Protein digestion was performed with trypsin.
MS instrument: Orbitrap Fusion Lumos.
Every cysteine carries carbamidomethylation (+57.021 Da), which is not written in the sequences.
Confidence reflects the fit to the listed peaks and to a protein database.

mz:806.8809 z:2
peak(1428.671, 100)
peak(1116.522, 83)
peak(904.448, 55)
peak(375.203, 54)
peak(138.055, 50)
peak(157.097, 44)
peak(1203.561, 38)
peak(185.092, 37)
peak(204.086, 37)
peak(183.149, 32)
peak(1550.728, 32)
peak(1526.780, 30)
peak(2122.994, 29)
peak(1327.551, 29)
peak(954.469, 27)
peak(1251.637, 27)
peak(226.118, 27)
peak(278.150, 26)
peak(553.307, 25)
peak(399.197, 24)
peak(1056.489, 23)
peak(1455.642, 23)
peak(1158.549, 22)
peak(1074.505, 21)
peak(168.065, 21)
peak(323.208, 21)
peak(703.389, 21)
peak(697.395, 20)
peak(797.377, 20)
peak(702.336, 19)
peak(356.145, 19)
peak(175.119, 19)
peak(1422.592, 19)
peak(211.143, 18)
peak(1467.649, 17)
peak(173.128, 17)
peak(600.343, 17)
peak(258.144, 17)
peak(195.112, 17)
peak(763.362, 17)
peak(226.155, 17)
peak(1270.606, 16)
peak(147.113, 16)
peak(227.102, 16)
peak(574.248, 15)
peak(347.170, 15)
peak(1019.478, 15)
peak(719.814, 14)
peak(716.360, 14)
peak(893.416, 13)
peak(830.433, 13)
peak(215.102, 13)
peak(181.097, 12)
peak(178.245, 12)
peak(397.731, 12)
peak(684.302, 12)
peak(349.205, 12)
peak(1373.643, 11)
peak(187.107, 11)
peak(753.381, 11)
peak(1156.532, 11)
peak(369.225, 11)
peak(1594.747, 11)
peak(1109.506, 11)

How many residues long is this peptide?
The peptide is 15 residues long.

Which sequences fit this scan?
SPPQSPDSTYPSPPR (prob. 99%)

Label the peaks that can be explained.
157.097 (a2) | 175.119 (y1) | 185.092 (b2) | 369.225 (y3) | 553.307 (y5) | 716.360 (y6) | 763.362 (y14(2+)) | 904.448 (y8) | 1019.478 (y9) | 1116.522 (y10) | 1203.561 (y11) | 1428.671 (y13)

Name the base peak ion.
m/z 1428.671 is due to y13, that is, the last 13 residues (PQSPDSTYPSPPR), charge 1+.

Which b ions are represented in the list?
b2.